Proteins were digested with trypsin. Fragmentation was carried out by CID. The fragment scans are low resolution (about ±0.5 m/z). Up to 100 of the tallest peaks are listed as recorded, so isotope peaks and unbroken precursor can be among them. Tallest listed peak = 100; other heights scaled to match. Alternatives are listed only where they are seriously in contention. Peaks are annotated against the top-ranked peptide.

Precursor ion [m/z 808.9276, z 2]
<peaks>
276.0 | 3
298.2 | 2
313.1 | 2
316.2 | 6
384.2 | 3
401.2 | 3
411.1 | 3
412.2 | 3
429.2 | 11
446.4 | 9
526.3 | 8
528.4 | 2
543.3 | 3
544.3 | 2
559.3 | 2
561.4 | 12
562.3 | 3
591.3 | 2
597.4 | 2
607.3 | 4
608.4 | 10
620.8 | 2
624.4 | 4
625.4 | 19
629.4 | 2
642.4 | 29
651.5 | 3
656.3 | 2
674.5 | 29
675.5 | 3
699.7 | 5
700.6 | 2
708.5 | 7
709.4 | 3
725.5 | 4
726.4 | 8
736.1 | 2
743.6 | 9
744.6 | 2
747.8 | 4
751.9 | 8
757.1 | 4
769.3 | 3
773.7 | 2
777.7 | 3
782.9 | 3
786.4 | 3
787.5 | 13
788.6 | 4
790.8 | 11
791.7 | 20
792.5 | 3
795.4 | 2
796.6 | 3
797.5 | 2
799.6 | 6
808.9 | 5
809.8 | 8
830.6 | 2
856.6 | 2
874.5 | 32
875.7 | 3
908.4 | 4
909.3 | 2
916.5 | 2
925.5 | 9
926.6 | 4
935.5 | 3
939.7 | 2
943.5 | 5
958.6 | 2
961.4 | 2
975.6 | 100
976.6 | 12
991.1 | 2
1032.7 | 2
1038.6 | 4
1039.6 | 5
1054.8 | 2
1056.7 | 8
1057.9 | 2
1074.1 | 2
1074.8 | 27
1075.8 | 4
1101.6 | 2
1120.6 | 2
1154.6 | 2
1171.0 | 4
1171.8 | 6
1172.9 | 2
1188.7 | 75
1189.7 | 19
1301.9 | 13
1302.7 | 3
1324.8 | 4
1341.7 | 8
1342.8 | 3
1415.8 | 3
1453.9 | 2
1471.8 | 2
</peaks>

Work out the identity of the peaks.
975.6 y(9), 1188.7 y(11), 874.5 y(8), 642.4 b(6), 674.5 y(6), 1074.8 y(10), 625.4 b(6)-NH3, 1189.7 y(11) M+1, 787.5 y(7), 1301.9 y(12), 561.4 y(5), 976.6 y(9) M+1, 429.2 b(4), 446.4 y(4), 925.5 b(9)-H2O, 526.3 b(5)-NH3, 751.9 y(14)^2+, 726.4 b(7)-NH3, 1341.7 b(13), 708.5 y(13)^2+, 316.2 b(3), 1039.6 b(10)-NH3, 943.5 b(9), 1038.6 b(10)-H2O, 1075.8 y(10) M+1, 788.6 y(7) M+1, 624.4 b(6)-H2O, 1324.8 b(13)-NH3, 725.5 b(7)-H2O, 401.2 a(4), 651.5 y(12)^2+, 1302.7 y(12) M+1, 1415.8 y(13), 412.2 b(4)-NH3, 1342.8 b(13) M+1, 562.3 y(5) M+1, 675.5 y(6) M+1, 875.7 y(8) M+1, 298.2 b(3)-H2O, 958.6 y(9)-NH3, 830.6 b(8), 856.6 y(8)-H2O

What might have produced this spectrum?
* NSNINVTSIIDGIEK	99%